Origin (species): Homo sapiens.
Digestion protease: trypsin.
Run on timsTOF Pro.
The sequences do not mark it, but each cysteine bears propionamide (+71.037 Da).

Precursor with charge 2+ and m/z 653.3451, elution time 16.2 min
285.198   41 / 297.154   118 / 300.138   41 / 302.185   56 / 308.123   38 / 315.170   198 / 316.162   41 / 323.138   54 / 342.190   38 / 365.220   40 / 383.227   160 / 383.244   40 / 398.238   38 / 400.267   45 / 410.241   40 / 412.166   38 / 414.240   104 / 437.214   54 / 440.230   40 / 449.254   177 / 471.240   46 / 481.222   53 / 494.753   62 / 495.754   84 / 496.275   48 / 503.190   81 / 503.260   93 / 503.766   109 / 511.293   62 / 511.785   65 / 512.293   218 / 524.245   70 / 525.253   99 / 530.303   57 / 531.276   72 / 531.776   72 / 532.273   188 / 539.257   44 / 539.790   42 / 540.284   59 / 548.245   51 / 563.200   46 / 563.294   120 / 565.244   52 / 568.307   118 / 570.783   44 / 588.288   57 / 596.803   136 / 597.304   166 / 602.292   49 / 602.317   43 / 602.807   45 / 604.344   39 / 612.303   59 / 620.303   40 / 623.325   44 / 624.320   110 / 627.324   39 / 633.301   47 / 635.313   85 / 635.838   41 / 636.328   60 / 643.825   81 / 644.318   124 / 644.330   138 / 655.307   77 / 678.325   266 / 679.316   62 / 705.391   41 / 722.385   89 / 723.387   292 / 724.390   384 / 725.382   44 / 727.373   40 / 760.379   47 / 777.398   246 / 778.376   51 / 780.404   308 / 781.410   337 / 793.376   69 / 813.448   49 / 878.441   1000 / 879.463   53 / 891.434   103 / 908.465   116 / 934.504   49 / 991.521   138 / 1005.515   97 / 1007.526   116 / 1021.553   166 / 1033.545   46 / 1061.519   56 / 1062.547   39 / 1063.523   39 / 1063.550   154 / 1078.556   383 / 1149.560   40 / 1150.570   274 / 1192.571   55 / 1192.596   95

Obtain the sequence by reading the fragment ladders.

The precursor has m/z 653.3451 and charge 2+, which gives a neutral mass of 1304.676 Da.

We read the y series from the C-terminus, starting from water plus a proton (19.018):
y(n) 449.254: +430.236 = a stretch of undetermined residues
y(n) 563.294: +114.040 = N
y(n) 678.325: +115.031 = D
y(n) 777.398: +99.073 = V
y(n) 878.441: +101.043 = T
y(n) 991.521: +113.080 = L/I
y(n) 1078.556: +87.035 = S
y(n) 1192.596: +114.040 = N
Subtracting the last y ion from MH+: 113.09 = L/I

The steps fix LNSLTVDN[430.236], where a mass stands for residues that they leave open. L is written for L/I.

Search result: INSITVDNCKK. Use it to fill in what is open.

430.236 Da is C[Propionamide]KK, whose residues add up to 430.236.
Its calculated mass is 1304.676 Da, and the precursor gives 1304.676.

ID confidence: 99%
Labelled peaks: 297.15 (b3-18), 315.17 (b3), 410.24 (b4-18), 449.25 (y3), 496.28 (y8(2+)), 503.19 (int. VDNC), 511.29 (b5-18), 531.28 (y9-17(2+)), 531.78 (y9-17(2+) 13C), 539.79 (y9(2+)), 563.29 (y4), 588.29 (y10-17(2+)), 596.80 (y10(2+)), 597.30 (y10(2+) 13C), 644.33 (precursor-18(2+)), 678.33 (y5), 725.38 (b7-18), 760.38 (y6-17), 777.40 (y6), 878.44 (y7), 991.52 (y8), 1061.52 (y9-17), 1078.56 (y9), 1192.60 (y10)